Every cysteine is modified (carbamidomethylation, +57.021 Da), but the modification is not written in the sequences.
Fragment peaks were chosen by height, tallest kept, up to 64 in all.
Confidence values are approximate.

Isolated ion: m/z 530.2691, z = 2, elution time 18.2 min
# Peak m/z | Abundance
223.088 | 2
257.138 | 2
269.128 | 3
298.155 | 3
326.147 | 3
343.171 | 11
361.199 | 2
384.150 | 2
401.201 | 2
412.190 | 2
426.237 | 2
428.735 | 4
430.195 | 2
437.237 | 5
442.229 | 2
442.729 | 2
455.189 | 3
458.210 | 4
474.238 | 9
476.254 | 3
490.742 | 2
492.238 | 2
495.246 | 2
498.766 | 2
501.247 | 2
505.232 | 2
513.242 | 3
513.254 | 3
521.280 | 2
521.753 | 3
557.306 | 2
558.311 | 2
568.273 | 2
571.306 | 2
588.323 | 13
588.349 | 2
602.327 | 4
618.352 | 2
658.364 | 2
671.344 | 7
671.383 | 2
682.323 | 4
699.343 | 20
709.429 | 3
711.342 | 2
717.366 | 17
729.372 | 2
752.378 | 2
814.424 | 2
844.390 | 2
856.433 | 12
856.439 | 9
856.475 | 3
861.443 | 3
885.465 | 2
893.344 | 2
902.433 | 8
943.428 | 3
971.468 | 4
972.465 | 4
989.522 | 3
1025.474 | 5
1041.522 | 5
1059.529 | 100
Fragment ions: y2 361.199, y4 588.323, y5 717.366, y6^2 437.237, b3 343.171, b6 699.343, y3-NH3 458.210, y6-NH3 856.439, y7-NH3 971.468, b3-NH3 326.147, b4-NH3 455.189, b5-NH3 568.273, a6 671.344, prec-NH3^2 521.753, prec 1059.529, y7-NH3 iso1 972.465
Rank 1: ADRELNWR 99%
Modifications: none
Elemental formula: C45H70N16O14
Monoisotopic mass: 1058.5257 Da
Precursor mass error: -2.0 ppm
Intensity explained: 60%
Protein match: UDP-glucose 4-epimerase (galE, P09147)
Precursor neutral mass: 1058.524 Da
Stretches of unproven order: A1-D2, L5-N6, W7-R8

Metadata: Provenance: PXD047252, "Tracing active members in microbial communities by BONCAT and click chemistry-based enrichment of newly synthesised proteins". Species in the dataset: Saccharomyces cerevisiae and Escherichia coli str. K-12 substr. W3110. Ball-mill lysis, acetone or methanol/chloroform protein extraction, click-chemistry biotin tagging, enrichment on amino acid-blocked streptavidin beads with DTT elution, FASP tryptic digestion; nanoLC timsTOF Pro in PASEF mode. Experimental condition: extract: newly synthesised protein eluate (amino acid-blocked streptavidin beads). Protein cleavage by trypsin. Mass spectrometer: Bruker Daltonics timsTOF series.